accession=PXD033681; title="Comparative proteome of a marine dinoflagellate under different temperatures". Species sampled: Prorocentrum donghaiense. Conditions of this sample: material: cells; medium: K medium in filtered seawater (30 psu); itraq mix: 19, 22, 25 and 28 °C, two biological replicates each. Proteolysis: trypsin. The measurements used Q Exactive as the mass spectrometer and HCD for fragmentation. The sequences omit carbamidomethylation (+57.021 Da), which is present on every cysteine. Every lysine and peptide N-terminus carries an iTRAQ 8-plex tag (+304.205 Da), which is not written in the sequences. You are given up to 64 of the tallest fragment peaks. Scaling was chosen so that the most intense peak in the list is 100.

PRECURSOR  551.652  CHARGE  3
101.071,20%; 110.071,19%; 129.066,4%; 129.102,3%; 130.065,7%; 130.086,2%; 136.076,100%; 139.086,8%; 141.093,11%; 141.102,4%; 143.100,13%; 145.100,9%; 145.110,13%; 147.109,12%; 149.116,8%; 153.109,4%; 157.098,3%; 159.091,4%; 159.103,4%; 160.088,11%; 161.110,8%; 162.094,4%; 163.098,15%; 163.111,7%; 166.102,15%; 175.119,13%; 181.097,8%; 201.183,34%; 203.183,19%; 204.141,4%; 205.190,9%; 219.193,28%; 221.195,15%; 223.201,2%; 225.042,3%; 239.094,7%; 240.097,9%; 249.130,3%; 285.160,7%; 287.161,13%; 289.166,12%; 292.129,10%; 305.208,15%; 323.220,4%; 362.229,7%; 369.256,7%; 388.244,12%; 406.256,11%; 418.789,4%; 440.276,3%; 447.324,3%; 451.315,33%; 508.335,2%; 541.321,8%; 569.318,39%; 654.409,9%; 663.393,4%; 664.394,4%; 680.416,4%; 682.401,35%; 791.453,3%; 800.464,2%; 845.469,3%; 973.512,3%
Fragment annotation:
101.071	Imm-Q
136.076	Imm-Y
305.208	tag ion
406.256	b1
451.315	y1
541.321	a2
569.318	b2
654.409	a3
663.393	y3-NH3
664.394	b3-H2O
680.416	y3
682.401	b3
791.453	y4-NH3
845.469	b4
973.512	b5
Proposed peptides:
1) TYLYQQTK (0.98)
Modified residues: only the fixed ones
Molecular formula: C62[13C]14H121N17[15N]2O21
Calculated mass: 1651.9395 Da
Matched intensity: 41%
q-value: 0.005